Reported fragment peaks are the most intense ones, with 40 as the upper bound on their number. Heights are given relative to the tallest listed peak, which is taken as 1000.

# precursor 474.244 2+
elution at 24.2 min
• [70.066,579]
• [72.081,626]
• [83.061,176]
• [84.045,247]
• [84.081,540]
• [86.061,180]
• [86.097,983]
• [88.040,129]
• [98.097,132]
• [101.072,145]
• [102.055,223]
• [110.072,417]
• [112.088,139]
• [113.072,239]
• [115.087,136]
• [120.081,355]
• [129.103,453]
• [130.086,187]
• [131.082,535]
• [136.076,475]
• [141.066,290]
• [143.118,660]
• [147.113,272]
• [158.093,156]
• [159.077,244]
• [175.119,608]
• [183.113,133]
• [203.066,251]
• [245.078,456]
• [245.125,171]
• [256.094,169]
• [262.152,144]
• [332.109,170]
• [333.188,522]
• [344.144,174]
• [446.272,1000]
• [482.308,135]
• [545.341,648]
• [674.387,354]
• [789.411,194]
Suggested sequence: ASDEVLASR [0.99]
Explained intensity: 62%
Cleavages seen: 7 of 8
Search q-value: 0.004
Measured neutral mass: 946.473 Da
Annotation: 446.272: y4, 86.097: L/I immonium, 545.341: y5, 72.081: V immonium, 175.119: y1, 131.082: a2, 333.188: y3, 245.078: int DE, 674.387: y6, 141.066: b2-H2O, 203.066: int SD, 84.045: E-H2O immonium, 159.077: b2, 102.055: E immonium, 789.411: y7, 344.144: int DEV, 245.125: y2-NH3, 332.109: int SDE, 256.094: b3-H2O, 158.093: y1-NH3, 262.152: y2, 112.088: R-NH3 immonium, 88.040: D immonium

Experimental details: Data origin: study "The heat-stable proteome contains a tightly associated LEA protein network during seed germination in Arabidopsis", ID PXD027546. This one is from Arabidopsis thaliana. Recorded for this sample: strain: Col-0; genotype: wild type; extract: heat-stable protein fraction. Digested with trypsin. The fragmentation method was HCD, and the measurements were made on Q Exactive HF.